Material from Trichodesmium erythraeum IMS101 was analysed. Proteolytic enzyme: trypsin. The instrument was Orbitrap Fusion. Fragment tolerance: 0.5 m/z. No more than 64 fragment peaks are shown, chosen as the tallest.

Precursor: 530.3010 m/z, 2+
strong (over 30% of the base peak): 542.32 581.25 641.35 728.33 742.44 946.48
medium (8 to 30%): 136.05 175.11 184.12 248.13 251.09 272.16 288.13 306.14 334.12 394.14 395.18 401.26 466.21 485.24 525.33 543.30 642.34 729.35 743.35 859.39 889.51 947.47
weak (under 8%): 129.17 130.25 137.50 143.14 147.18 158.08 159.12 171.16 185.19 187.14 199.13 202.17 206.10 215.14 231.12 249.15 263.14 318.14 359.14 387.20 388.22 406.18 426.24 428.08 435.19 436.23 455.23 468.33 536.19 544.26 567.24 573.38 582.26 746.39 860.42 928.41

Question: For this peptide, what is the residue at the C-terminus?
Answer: R (arginine).

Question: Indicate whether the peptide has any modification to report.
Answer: The answer is no.

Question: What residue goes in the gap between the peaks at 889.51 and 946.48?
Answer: Subtraction gives 56.97, which matches the residue mass of glycine (G) (57.02).

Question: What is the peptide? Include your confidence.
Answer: IGFTVGPVNR (0.99)

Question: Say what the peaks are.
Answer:
542.32: y5
742.44: y7
641.35: y6
946.48: y9
543.30: y5 isotope
743.35: y7 isotope
485.24: y4
947.47: y9 isotope
642.34: y6 isotope
401.26: b4-H2O
175.11: y1
525.33: y5-NH3
889.51: y8
158.08: y1-NH3
171.16: b2
388.22: y3
928.41: y9-H2O
318.14: b3
468.33: y4-NH3
143.14: a2

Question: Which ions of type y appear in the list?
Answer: y1, y3, y4, y5, y6, y7, y8 and y9.